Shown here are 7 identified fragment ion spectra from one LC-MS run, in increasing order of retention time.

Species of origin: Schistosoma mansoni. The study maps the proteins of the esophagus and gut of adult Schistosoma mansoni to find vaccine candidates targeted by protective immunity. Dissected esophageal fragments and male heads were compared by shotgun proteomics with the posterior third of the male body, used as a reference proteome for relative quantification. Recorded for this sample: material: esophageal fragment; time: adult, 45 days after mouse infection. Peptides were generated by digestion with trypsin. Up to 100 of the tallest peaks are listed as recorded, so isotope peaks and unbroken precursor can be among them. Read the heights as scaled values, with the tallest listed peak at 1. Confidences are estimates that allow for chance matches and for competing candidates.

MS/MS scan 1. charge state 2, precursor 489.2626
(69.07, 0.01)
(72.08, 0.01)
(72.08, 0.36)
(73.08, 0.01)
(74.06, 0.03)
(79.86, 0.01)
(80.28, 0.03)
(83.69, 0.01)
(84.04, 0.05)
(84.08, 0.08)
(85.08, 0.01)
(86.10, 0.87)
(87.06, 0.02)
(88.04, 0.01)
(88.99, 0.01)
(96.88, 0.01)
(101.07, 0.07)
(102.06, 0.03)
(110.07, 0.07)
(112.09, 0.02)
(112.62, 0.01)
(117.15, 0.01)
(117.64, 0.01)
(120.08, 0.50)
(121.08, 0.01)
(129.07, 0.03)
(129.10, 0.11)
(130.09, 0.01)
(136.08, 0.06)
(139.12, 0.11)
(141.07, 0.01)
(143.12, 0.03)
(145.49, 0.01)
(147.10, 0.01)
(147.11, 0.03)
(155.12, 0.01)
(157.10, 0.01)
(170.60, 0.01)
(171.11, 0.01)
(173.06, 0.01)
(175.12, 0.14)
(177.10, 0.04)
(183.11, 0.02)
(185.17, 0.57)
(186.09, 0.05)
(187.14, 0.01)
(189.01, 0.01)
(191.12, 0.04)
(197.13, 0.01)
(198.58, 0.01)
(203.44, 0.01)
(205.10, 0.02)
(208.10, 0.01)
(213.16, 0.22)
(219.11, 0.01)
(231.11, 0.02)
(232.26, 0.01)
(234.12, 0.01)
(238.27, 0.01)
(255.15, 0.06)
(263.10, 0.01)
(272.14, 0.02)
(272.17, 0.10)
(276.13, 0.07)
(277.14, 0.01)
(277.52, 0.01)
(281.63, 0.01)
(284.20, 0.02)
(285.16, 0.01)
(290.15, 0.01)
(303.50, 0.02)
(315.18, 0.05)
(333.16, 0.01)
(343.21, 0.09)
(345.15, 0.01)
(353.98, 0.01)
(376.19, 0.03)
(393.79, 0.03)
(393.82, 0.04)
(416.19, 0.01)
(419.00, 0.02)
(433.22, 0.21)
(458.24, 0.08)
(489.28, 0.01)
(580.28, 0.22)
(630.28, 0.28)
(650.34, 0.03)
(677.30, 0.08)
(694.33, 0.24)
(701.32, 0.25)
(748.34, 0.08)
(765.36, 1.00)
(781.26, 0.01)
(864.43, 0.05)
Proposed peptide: LVANFGSNR (99%)
Assignments: 72.08 (immonium V); 73.08 (immonium V iso1); 86.10 (immonium L/I); 87.06 (immonium N); 112.09 (immonium R-NH3); 120.08 (immonium F); 121.08 (immonium F iso1); 143.12 (VA-CO internal); 171.11 (VA internal); 175.12 (y1); 177.10 (FG-CO internal); 185.17 (a2); 186.09 (AN internal); 205.10 (FG internal); 213.16 (b2); 272.14 (y2-NH3); 284.20 (b3); 285.16 (VAN internal); 333.16 (ANF internal); 376.19 (y3); 416.19 (y4-NH3); 433.22 (y4); 580.28 (y5); 677.30 (y6-NH3); 694.33 (y6); 748.34 (y7-NH3); 765.36 (y7); 864.43 (y8)

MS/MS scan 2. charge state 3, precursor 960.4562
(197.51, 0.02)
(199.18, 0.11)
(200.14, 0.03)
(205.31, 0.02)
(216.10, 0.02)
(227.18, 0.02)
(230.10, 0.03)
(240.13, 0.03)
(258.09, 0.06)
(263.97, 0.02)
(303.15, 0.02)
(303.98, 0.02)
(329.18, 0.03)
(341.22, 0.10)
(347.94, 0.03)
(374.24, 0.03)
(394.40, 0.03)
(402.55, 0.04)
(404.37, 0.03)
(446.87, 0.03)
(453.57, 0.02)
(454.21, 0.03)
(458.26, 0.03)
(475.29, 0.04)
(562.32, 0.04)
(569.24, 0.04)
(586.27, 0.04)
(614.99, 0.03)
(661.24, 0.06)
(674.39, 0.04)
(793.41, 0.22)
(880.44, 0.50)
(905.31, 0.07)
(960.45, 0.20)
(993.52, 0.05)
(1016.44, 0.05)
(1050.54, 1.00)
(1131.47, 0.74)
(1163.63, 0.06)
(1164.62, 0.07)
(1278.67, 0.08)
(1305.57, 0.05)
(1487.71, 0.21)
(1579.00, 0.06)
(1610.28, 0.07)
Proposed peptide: LLEDDRC(cam)NDPC(cam)LTNIGISGSSSTNLK (90%)
Assignments: 199.18 (a2); 216.10 (TN internal); 227.18 (b2); 230.10 (PC(cam)-CO internal); 258.09 (PC(cam) internal); 329.18 (LTN internal); 374.24 (y3); 458.26 (y4-NH3); 475.29 (y4); 562.32 (y5); 586.27 (b5); 793.41 (y8); 880.44 (y9); 960.45 (precursor+++); 993.52 (y10); 1016.44 (b8); 1050.54 (y11); 1131.47 (b9); 1163.63 (y12)

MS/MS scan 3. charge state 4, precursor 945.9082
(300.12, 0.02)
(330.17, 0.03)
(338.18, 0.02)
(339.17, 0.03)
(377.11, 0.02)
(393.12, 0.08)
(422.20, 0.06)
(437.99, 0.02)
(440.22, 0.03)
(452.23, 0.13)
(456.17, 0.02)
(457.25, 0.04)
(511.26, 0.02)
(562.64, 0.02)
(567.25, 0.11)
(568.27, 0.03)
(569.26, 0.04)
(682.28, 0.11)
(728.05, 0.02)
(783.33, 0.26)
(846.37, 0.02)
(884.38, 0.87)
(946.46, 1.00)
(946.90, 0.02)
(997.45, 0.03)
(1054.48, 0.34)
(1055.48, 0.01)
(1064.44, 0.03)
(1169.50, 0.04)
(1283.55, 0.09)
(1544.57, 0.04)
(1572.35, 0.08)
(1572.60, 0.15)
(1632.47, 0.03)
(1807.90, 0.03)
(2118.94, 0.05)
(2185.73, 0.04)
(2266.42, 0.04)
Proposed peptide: QINTEYDESFLSHTNIDDNNM(ox)NDGITTDDYNR (90%)
Assignments: 338.18 (b3-H2O); 339.17 (b3-NH3); 377.11 (M(ox)ND internal); 440.22 (b4-NH3); 452.23 (y3); 457.25 (b4); 567.25 (y4); 569.26 (b5-NH3); 682.28 (y5); 783.33 (y6); 846.37 (b7-H2O); 884.38 (y7); 997.45 (y8); 1054.48 (y9); 1055.48 (y9 iso1); 1169.50 (y10); 1283.55 (y11)

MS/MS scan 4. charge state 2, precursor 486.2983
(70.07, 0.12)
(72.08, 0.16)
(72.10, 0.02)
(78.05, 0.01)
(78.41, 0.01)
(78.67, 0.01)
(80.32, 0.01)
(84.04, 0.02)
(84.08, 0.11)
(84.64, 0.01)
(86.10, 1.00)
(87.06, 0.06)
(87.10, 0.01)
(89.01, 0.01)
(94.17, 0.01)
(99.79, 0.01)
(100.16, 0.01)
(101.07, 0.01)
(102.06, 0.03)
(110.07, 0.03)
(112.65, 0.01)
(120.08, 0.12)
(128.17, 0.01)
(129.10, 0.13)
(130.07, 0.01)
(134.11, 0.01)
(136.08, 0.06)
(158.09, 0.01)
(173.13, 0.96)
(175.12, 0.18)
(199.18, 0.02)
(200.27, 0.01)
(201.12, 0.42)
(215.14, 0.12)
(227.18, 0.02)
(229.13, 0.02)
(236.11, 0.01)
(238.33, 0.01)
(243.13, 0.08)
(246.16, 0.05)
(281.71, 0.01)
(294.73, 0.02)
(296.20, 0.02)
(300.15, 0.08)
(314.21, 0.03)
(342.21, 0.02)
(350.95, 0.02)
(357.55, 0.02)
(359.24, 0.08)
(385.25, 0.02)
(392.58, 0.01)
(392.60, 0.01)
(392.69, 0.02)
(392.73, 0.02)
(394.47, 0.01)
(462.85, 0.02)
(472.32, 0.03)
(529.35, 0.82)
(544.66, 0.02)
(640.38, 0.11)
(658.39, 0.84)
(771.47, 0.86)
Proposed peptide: SLLEGLLAR (99%)
Assignments: 84.04 (immonium E-H2O); 86.10 (immonium L/I); 87.10 (immonium L/I iso1); 102.06 (immonium E); 158.09 (y1-NH3); 173.13 (a2); 175.12 (y1); 199.18 (LL-CO internal); 201.12 (b2); 215.14 (LE-CO internal); 227.18 (LL internal); 229.13 (y2-NH3); 243.13 (LE internal); 246.16 (y2); 296.20 (b3-H2O); 300.15 (LEG internal); 314.21 (b3); 342.21 (y3-NH3); 359.24 (y3); 472.32 (y4); 529.35 (y5); 640.38 (y6-H2O); 658.39 (y6); 771.47 (y7)

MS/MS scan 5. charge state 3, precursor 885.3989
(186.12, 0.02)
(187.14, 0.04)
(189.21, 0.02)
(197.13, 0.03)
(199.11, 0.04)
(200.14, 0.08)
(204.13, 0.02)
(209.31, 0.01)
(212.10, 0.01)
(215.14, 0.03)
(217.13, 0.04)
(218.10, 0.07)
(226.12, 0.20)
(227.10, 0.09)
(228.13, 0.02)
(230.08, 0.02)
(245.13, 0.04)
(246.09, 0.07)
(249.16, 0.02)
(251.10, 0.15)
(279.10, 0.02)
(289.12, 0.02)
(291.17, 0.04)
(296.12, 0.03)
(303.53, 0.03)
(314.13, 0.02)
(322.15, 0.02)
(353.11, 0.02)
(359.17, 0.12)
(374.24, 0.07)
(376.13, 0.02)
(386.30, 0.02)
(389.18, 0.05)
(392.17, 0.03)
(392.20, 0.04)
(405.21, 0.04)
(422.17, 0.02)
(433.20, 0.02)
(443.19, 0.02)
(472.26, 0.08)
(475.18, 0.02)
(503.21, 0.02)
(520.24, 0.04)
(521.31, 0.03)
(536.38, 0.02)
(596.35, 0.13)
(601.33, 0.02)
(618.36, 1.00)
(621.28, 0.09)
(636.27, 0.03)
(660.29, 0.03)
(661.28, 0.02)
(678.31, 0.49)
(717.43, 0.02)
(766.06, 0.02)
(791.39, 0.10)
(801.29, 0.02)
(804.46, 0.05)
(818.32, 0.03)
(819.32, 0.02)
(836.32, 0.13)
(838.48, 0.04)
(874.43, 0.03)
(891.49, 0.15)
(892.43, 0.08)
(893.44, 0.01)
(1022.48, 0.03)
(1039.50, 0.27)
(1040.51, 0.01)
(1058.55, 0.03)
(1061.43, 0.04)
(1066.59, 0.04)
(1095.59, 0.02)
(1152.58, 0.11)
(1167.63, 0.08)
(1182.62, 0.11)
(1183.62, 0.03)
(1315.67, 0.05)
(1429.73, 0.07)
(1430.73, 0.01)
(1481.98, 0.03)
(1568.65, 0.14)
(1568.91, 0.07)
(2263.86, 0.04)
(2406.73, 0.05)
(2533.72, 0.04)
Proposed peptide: DYPESFC(cam)TNPQYLFTIGTDNSGK (99%)
Assignments: 186.12 (y2-H2O); 204.13 (y2); 251.10 (a2); 279.10 (b2); 291.17 (y3); 296.12 (PES-H2O internal); 314.13 (PES internal); 376.13 (C(cam)TN internal); 389.18 (PQY internal); 405.21 (y4); 503.21 (y5-NH3); 520.24 (y5); 621.28 (y6); 660.29 (y7-H2O); 661.28 (y7-NH3); 678.31 (y7); 791.39 (y8); 874.43 (y9-H2O); 892.43 (y9); 893.44 (y9 iso1); 1022.48 (y10-NH3); 1039.50 (y10); 1040.51 (y10 iso1); 1152.58 (y11); 1315.67 (y12)
Probably co-isolated: NMSGYYTLEIGNESGFSSVPFNLK, 3+, precursor 885.42. Ions: 246.09 (b2); 374.24 (y3); 521.31 (y4); 618.36 (y5); 717.43 (y6); 804.46 (y7); 891.49 (y8); 1095.59 (y10); 1182.62 (y11)

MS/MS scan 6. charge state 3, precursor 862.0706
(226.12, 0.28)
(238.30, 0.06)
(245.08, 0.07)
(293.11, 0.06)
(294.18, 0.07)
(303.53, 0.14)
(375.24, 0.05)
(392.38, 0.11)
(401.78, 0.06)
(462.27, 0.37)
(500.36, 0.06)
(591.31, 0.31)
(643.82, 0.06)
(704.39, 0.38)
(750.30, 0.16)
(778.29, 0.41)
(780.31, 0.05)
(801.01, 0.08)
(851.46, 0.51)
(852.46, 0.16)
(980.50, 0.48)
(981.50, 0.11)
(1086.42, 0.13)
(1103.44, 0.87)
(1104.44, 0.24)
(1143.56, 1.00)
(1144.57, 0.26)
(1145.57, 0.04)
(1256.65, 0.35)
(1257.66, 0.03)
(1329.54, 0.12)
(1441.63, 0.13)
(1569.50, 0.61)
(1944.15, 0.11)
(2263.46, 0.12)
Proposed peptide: (pyro)-QLDEDGHPNNPQLYEFLESSLR (90%)
Assignments: 226.12 (PQ internal); 245.08 (DE internal); 293.11 (YE internal); 375.24 (y3); 462.27 (y4); 591.31 (y5); 704.39 (y6); 750.30 (a7); 778.29 (b7); 851.46 (y7); 852.46 (y7 iso1); 980.50 (y8); 981.50 (y8 iso1); 1086.42 (b10-NH3); 1103.44 (b10); 1104.44 (b10 iso1); 1143.56 (y9); 1144.57 (y9 iso1); 1145.57 (y9 iso2); 1256.65 (y10); 1257.66 (y10 iso1); 1441.63 (b13)

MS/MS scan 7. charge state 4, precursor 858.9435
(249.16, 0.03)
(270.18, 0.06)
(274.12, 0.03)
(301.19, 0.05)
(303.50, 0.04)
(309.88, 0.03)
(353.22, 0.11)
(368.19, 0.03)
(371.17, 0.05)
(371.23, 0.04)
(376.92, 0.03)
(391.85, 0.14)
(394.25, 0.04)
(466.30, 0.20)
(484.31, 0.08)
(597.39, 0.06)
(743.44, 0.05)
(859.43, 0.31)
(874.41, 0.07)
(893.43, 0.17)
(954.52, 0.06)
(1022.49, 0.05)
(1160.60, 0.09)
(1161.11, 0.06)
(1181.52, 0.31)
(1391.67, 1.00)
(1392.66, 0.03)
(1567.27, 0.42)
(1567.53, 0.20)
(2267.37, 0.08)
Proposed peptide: AVVTLIGENGILAATDAYGVLPLC(cam)QSQFTEGPK (90%)
Assignments: 270.18 (b3); 274.12 (LC(cam) internal); 301.19 (y3); 353.22 (b4-H2O); 371.17 (PLC(cam) internal); 371.23 (b4); 466.30 (b5-H2O); 484.31 (b5); 597.39 (b6); 893.43 (y8); 954.52 (b10); 1181.52 (y10); 1391.67 (y12); 1392.66 (y12 iso1)